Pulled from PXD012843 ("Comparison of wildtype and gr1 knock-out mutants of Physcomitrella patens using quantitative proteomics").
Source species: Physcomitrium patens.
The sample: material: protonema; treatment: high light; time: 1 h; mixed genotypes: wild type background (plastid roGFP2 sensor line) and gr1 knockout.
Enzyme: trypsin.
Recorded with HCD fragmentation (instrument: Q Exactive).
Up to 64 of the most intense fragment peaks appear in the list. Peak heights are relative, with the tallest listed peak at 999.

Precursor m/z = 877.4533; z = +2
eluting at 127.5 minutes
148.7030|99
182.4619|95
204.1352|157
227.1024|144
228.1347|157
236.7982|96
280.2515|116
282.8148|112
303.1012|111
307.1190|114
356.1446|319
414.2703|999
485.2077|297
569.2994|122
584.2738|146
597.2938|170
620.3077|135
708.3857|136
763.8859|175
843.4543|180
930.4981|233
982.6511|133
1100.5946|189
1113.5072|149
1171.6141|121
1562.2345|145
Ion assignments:
  204.1352 y2
  227.1024 int PE
  228.1347 b2
  356.1446 int PEE
  414.2703 y4
  763.8859 y16++
  843.4543 y9
  930.4981 y10
  1100.5946 y12
  1171.6141 y13
Peptide call: LNPEEAGISSGDAVPLGK [90%]
Formula: C75H124N20O28
Monoisotopic mass: 1752.8894 Da
Explained intensity: 55%
Backbone bonds with an ion: 7 of 17
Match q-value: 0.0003
Precursor neutral mass: 1752.892 Da